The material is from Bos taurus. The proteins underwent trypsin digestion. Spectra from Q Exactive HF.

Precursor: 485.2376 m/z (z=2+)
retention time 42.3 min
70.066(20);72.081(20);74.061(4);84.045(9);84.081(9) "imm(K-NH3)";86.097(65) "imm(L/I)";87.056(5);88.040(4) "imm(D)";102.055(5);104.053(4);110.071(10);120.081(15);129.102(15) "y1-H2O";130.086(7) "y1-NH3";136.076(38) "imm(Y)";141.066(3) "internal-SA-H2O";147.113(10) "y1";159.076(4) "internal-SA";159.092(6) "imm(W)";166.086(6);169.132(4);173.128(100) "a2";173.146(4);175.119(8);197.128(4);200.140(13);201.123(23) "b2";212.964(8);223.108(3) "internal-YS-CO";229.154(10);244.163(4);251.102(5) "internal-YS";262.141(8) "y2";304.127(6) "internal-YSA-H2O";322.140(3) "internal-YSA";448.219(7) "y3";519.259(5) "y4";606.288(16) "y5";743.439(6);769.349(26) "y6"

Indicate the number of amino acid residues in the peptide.
8 amino acid residues.

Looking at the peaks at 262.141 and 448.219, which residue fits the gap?
For a gap of 186.078, the match is tryptophan (W), with residue mass 186.079.

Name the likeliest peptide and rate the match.
SLYSAWDK
Confidence: almost certain
Competing matches: none found